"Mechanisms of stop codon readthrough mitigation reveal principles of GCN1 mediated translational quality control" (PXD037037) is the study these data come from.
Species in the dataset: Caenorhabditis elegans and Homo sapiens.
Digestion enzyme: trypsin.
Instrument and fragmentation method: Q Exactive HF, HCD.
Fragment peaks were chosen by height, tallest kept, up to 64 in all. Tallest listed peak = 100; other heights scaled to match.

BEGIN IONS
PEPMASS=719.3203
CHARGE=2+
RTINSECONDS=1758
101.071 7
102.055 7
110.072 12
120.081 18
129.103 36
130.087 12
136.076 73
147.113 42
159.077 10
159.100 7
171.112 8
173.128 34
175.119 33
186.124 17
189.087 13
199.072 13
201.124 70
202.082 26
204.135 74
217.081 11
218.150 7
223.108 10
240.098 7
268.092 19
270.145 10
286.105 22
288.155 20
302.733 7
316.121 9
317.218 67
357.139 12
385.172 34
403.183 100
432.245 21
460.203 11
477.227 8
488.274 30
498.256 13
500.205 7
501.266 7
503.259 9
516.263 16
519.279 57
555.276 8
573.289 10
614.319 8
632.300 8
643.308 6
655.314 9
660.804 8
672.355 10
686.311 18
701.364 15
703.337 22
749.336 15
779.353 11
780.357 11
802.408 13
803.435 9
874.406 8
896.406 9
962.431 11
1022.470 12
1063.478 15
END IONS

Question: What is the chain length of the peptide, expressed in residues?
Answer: A total of 14 residues.

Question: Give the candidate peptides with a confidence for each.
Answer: DTSATC[+57.0215]VAENNAGK [near certain]

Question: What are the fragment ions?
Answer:
102.055 imm(E)
129.103 y1-H2O
130.087 y1-NH3
147.113 y1
186.124 y2-H2O
189.087 a2
199.072 b2-H2O
204.135 y2
217.081 b2
286.105 b3-H2O
357.139 b4-H2O
503.259 y5
632.300 y6
686.311 y7-NH3
703.337 y7
802.408 y8
962.431 y9
1063.478 y10